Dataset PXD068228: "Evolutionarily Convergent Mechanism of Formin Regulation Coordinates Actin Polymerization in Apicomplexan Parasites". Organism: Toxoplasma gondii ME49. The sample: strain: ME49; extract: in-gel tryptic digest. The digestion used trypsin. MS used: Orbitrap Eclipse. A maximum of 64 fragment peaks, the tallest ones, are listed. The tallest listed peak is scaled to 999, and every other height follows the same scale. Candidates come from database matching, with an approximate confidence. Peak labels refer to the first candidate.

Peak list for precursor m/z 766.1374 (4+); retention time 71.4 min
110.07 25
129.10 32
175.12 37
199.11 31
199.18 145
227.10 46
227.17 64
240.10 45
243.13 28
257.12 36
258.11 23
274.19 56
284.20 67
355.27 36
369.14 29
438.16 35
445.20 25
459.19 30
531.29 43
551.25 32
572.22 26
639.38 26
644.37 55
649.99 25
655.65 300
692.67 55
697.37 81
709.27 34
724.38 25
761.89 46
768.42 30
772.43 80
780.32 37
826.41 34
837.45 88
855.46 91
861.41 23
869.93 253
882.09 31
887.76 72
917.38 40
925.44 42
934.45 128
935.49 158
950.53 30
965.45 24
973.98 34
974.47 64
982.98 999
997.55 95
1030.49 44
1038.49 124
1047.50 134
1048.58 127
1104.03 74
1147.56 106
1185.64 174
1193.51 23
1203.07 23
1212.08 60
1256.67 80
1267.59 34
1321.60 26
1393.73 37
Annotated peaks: 175.12 y1 +R; 274.19 y2 +V; 531.29 y4 +QE; 644.37 y5 +L; 772.43 y6 +Q; 935.49 y7 +Y; 1048.58 y8 +L; 1185.64 y9 +H; 1256.67 y10 +A; 1393.73 y11 +H; 697.37 y11^2; 761.89 y12^2 +E; 826.41 y13^2 +E; 869.93 y14^2 +S; 934.45 y15^2 +E; 982.98 y16^2 +P; 655.65 y16^3; 1047.50 y17^2 +E; 1104.03 y18^2 +L; 1147.56 y19^2 +S; 1212.08 y20^2 +E; 227.17 b2 +LI; 284.20 b3 +G; 639.38 b6 +VQQ; 768.42 b7 +E; 855.46 b8 +S; 861.41 y14-NH3^2; 925.44 y15-H2O^2; 973.98 y16-H2O^2; 974.47 y16-NH3^2; 1038.49 y17-H2O^2; 1203.07 y20-H2O^2; 1267.59 y21-NH3^2; 837.45 b8-H2O; 950.53 b9-H2O; 199.18 a2; 199.11 int. EP-CO; 227.10 int. EP; 240.10 int. QE-H2O; 243.13 int. LE; 257.12 int. QQ; 258.11 int. QE; 572.22 int. PESEE; 709.27 int. PESEEH; 110.07 H immonium
First choice: LIGVQQESLEPESEEHAHLYQLQEVR, near certain
Bond coverage: 21 of 25; Taxon: Toxoplasma gondii; Neutral mass: 3060.520 Da; Stretches of unproven order: V4-Q6, Q23-E24